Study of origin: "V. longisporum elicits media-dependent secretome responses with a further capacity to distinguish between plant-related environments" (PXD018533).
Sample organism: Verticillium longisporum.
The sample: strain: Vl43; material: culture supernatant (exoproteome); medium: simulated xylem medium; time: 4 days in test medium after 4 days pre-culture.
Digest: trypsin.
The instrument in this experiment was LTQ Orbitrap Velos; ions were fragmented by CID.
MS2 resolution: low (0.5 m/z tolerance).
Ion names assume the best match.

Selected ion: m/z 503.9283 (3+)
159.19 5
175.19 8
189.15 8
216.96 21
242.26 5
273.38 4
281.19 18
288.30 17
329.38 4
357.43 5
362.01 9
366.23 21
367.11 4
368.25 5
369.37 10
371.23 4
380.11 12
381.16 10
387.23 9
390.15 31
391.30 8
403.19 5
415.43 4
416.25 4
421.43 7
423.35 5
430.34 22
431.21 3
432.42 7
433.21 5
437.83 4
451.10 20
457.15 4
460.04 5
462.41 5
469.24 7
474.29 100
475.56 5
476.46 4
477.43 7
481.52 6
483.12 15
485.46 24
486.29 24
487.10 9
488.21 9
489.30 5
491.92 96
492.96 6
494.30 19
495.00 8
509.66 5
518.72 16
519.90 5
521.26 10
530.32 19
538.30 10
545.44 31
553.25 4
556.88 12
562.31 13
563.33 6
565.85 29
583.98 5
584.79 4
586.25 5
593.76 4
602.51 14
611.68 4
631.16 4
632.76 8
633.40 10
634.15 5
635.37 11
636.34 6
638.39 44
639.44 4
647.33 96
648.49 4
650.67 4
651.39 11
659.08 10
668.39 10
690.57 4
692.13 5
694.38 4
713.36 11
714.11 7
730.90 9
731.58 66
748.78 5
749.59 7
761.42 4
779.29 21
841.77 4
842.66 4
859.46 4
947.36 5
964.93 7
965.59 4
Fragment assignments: Imm-W = 159.19 | y1 = 175.19 | a2 = 189.15 | b2 = 216.96 | y2 = 288.30 | y6++ = 366.23 | b3 = 380.11 | y3 = 387.23 | b7++ = 390.15 | y7++ = 430.34 | b4 = 451.10 | y4 = 474.29 | b8++ = 483.12 | b9++ = 518.72 | y9++ = 530.32 | b5 = 538.30 | y5 = 545.44 | b10++ = 562.31 | y10++ = 565.85 | y11-H2O++ = 638.39 | y11++ = 647.33 | b6 = 651.39 | b12++ = 668.39 | y6 = 731.58 | b7 = 779.29 | y7 = 859.46
Possible identities:
#1 DTYASIQWASVLR	0.99
Mods: none | Molecular formula: C68H104N18O21 | Monoisotopic mass: 1508.7623 Da | Share of listed intensity explained: 53% | Bonds covered: 11 of 12 | Neutral mass: 1508.763 Da